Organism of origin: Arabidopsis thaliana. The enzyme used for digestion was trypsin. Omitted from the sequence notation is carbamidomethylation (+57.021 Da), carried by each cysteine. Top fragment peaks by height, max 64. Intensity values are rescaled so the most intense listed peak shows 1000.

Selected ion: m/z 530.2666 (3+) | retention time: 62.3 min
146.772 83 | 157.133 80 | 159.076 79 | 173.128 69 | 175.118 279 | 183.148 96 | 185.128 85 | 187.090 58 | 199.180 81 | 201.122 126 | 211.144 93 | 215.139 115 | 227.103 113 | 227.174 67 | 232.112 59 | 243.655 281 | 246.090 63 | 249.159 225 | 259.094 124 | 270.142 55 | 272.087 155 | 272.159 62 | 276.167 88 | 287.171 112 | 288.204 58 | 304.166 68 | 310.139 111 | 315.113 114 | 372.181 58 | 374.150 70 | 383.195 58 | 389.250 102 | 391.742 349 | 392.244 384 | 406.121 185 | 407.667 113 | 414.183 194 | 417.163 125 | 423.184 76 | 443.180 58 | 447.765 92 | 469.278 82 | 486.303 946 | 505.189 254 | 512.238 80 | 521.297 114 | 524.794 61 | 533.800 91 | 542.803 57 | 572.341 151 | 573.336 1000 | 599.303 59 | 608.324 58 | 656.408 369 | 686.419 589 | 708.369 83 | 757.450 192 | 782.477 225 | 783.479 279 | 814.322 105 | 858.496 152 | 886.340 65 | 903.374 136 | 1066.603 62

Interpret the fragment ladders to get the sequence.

Taking the precursor at m/z 530.2666 with its charge of 3+, we get a neutral mass of 1587.778 Da.

Reading from the C-terminal end, the y series starts at water plus a proton (19.018):
y1 175.118: +156.100 = R
y2 276.167: +101.049 = T
y3 389.250: +113.083 = L/I
y4 486.303: +97.053 = P
y5 573.336: +87.033 = S
y6 686.419: +113.083 = L/I
y7 757.450: +71.031 = A
y8 858.496: +101.046 = T
The gap from the last y ion to the whole peptide (MH+) is 730.29, which corresponds to a gap (residues unknown)

Series: b; read from: N-terminus; start: a proton (1.007):
b2 246.090: +245.083 = a gap that may be M + N (this step gives no order)
b3 406.121: +160.031 = C(+57.02)
b4 505.189: +99.068 = V
b? 903.374: +398.185 = a gap (residues unknown)

Between the cleavages of b 505.189 and y 858.496, by the precursor mass: 226.11 = a gap that may be E + P (this step gives no order)

Sequence with mass gaps: [245.083]CV[226.11]TALSPLTR. L stands for leucine or isoleucine, which have the same mass.

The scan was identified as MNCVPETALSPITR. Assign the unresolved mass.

MN accounts for the 245.083 gap (calc. 245.083).
PE accounts for the 226.11 gap (calc. 226.095).
Whole peptide: calculated 1587.775 Da, measured 1587.778.

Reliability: near certain
Fragment annotation:
157.133 AL-CO internal
173.128 LS-CO internal
175.118 y1
183.148 PI-CO internal
185.128 AL internal
201.122 LS internal
211.144 PI internal
215.139 IT internal
227.103 PE internal
243.655 y4++
246.090 b2
272.159 ALS internal
276.167 y2
287.171 y5++
374.150 NCV internal
389.250 y3
406.121 b3
469.278 y4-NH3
486.303 y4
505.189 b4
533.800 y10-H2O++
542.803 y10++
573.336 y5
599.303 PETALS internal
686.419 y6
757.450 y7
814.322 b7-H2O
858.496 y8
886.340 b8-NH3
903.374 b8